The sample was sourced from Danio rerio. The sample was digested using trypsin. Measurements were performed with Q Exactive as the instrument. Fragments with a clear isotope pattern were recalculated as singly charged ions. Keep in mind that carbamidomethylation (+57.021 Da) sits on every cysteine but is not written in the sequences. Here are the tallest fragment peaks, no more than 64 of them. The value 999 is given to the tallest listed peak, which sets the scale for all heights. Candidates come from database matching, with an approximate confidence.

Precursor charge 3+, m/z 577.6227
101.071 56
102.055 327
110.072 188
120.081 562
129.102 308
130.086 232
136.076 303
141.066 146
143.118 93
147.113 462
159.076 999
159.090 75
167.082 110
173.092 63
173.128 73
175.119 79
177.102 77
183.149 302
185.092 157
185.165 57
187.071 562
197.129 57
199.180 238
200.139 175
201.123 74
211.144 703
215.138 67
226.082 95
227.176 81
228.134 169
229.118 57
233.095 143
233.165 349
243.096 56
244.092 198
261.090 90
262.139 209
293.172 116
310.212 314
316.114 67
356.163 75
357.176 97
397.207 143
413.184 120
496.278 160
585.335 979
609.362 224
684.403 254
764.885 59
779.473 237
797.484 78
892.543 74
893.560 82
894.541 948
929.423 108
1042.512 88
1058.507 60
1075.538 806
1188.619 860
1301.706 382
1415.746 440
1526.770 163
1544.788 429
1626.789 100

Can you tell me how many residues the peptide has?
Number of residues: 15.

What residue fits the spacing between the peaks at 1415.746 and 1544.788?
The peaks are 129.042 apart, matching glutamate (E) with residue mass 129.043.

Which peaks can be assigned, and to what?
159.076 a2+, 1188.619 y10+, 1075.538 y9+, 187.071 b2+, 147.113 y1+, 1415.746 y12+, 1544.788 y13+, 1301.706 y11+, 102.055 immonium E, 129.102 y1-H2O+, 130.086 y1-NH3+, 262.139 y2+, 1526.770 y13-H2O+, 357.176 internal ENL, 316.114 b3+, 1058.507 y9-NH3+

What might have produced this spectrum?
DAENLINTAREELDK
Estimated probability: 99%

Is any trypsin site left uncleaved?
The sequence shows 1: after R10.